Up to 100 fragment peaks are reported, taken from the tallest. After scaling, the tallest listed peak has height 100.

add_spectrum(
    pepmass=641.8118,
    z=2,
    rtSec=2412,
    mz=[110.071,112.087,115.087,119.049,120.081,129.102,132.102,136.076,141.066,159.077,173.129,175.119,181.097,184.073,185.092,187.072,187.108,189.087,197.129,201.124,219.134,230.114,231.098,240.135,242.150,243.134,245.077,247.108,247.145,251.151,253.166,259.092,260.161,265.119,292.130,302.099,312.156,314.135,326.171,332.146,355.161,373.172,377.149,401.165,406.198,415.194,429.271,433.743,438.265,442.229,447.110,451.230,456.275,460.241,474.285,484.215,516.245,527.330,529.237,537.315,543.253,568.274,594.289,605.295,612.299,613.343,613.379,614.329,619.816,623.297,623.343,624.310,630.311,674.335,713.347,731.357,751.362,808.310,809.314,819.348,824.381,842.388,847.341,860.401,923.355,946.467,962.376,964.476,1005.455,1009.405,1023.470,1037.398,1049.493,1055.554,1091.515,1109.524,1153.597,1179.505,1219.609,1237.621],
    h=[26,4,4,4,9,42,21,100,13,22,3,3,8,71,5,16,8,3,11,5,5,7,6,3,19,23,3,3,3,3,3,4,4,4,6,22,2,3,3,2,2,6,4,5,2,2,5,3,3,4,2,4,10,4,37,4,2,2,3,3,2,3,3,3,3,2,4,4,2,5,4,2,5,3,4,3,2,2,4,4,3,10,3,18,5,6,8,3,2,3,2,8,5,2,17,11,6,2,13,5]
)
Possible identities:
1. GEDVKTTEYQL, confident, 99%
Formula: C55H87N13O22 | Precursor mass error: +0.1 ppm | Backbone bonds with an ion: 8 of 10 | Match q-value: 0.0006 | Organism: Homo sapiens | Residues whose order the peaks leave open: G1-E2, K5-T6
Marked peaks: 132.102 [y1], 260.161 [y2], 187.072 [b2], 302.099 [b3], 401.165 [b4], 630.311 [b6], 731.357 [b7], 860.401 [b8], 1023.470 [b9], 242.150 [y2-H2O], 243.134 [y2-NH3], 406.198 [y3-NH3], 612.299 [b6-H2O], 713.347 [b7-H2O], 842.388 [b8-H2O], 1005.455 [b9-H2O], 159.077 [a2], 373.172 [a4], 314.135 [int TTE-H2O], 332.146 [int TTE], 460.241 [int KTTE], 136.076 [imm(Y)]

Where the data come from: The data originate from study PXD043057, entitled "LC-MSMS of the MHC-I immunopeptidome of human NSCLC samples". Sample origin: Homo sapiens. Recorded for this sample: material: lung tumor tissue; clinical group: non-small cell lung carcinoma; extract: MHC class I immunoprecipitation (W6/32), eluted peptides. These are peptides measured without any protease digest. Mass spectrometer: orbitrap.